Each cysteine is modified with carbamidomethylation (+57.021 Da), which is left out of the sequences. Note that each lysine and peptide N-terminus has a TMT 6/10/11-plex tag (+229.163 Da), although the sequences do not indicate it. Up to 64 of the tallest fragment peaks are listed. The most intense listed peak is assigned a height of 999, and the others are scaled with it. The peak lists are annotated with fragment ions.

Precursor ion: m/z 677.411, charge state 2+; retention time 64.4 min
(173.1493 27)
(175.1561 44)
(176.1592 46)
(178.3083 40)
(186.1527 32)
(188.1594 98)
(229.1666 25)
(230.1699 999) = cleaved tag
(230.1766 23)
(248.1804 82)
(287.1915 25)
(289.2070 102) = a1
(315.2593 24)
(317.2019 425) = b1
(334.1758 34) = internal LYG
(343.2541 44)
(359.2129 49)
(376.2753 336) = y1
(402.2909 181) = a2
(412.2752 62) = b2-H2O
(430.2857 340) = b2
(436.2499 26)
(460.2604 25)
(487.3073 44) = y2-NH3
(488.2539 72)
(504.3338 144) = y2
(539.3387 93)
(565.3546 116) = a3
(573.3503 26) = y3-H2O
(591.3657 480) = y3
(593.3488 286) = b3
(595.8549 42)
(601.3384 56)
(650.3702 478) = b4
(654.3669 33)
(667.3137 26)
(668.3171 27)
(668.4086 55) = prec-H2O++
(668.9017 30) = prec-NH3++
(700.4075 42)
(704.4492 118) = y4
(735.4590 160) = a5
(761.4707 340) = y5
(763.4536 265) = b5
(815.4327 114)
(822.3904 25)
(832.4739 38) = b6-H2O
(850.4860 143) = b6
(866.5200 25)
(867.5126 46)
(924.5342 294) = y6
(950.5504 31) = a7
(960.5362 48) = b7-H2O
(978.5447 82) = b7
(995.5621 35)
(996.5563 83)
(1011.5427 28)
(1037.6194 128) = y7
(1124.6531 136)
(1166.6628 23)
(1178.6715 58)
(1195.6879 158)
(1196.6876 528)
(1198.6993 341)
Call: SLYGISQK [confident, 99%]
Modified residues: only the fixed ones | Molecular formula: C56[13C]8H106N12[15N]2O17 | Calculated mass: 1352.8069 Da | Explained intensity: 69% | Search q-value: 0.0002 | Observed mass: 1352.807 Da | Termini: one end was not made by the enzyme

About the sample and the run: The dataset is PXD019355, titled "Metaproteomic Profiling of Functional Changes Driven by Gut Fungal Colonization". Sample source (organism): Mus musculus. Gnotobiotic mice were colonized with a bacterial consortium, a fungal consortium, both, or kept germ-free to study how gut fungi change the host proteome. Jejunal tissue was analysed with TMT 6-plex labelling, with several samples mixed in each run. Experimental condition: material: jejunal tissue. The peptides come from proteins digested with trypsin. Precursors were fragmented using HCD; instrument: Orbitrap Fusion Lumos.